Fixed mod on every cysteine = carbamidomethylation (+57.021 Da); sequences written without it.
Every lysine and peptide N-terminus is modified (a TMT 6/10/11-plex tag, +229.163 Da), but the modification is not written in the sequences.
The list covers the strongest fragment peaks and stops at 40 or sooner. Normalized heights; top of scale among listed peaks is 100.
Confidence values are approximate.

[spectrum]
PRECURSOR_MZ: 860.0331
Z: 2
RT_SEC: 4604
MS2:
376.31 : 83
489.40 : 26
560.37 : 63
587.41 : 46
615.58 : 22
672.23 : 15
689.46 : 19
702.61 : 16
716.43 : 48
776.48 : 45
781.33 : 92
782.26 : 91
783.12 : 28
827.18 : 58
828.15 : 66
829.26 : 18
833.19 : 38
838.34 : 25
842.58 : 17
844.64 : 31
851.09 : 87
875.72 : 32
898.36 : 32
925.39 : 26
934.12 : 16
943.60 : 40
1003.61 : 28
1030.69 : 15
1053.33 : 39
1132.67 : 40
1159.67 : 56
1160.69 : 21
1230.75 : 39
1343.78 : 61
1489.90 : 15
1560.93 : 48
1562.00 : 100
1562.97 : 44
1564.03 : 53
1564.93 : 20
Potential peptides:
1. KEQVSEAIK	near certain, 99%
PTMs: only the fixed ones
Chemical formula: C68[13C]12H138N15[15N]3O22
Calculated monoisotopic mass: 1718.0547 Da
Bonds covered: 8 of 8
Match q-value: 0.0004
Protein: Microtubule-actin cross-linking factor 1, isoforms 1/2/3/4/5 (MACF1, Q9UPN3)
Location: 1478-1486
Taxon: Homo sapiens
Observed mass: 1718.052 Da
Peak labels: [(376.31, "y1"), (489.40, "y2"), (560.37, "y3"), (587.41, "b1"), (689.46, "y4"), (716.43, "b2"), (776.48, "y5"), (844.64, "b3"), (851.09, "precursor-H2O^2+"), (875.72, "y6"), (943.60, "b4"), (1003.61, "y7"), (1030.69, "b5"), (1132.67, "y8"), (1159.67, "b6"), (1160.69, "b6 13C"), (1230.75, "b7"), (1343.78, "b8")]

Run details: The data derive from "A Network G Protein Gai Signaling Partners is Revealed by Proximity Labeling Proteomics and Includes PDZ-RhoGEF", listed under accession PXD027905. The sample was sourced from Homo sapiens. Digestion protease: trypsin. MS instrument: Orbitrap Fusion | fragmentation: CID. Expect fragment mass errors of up to 0.5 m/z.